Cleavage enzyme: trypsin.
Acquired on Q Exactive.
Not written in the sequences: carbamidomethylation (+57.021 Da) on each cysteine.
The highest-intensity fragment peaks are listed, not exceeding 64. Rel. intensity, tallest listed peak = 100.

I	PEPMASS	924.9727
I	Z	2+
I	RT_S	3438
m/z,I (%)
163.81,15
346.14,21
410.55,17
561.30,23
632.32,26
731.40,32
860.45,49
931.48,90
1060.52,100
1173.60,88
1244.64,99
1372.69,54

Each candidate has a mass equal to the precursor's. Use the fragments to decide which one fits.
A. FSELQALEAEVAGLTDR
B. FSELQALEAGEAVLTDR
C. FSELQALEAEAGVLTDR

A fits best.

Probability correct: 99%
Peak annotations:
561.30 y5
632.32 y6
731.40 y7
860.45 y8
931.48 y9
1060.52 y10
1173.60 y11
1244.64 y12
1372.69 y13
346.14 b3-H2O